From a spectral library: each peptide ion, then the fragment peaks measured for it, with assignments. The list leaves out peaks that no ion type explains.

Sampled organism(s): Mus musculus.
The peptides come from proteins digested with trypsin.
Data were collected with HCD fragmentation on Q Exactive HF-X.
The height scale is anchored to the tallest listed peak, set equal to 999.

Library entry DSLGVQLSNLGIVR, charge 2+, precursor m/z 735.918
'175.119' '621' "y1"
'203.067' '179' "b2"
'298.141' '334' "b3-18"
'316.150' '160' "b3"
'355.159' '170' "b4-18"
'373.173' '649' "b4"
'398.240' '71' "internal-LGVQ"
'472.241' '194' "b5"
'491.296' '102' "y9-18^2"
'557.377' '85' "y5"
'671.424' '168' "y6"
'758.453' '747' "y7"
'871.538' '600' "y8"
'982.569' '144' "y9-17"
'999.595' '999' "y9"
'1098.671' '132' "y10"
'1155.684' '351' "y11"
Assignment confidence: firm

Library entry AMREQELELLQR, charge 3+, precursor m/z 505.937
'175.119' '999' "y1"
'303.177' '403' "y2"
'373.168' '151' "b6^2"
'416.262' '682' "y3"
'529.347' '873' "y4"
'616.283' '271' "b5"
'640.376' '202' "y5-18"
'658.388' '955' "y5"
'717.333' '207' "a6"
'745.328' '743' "b6"
'771.478' '205' "y6"
'841.395' '83' "b7-17"
'858.419' '174' "b7"
'987.450' '246' "b8"
Assignment confidence: firm

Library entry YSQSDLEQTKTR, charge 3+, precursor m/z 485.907
'101.071' '84' "immonium Q"
'136.076' '999' "immonium Y"
'175.119' '168' "y1"
'216.098' '119' "internal-SQ"
'223.108' '199' "a2"
'251.103' '73' "b2"
'276.167' '67' "y2"
'372.703' '30' "y6-18^2"
'381.709' '34' "y6^2"
'438.250' '86' "y7^2"
'505.310' '108' "y4"
'539.281' '140' "y9^2"
'594.800' '148' "y10-17^2"
'633.369' '134' "y5"
'646.825' '109' "y11^2"
'762.411' '121' "y6"
'875.491' '51' "y7"
'990.518' '47' "y8"
'1077.555' '107' "y9"
Assignment confidence: firm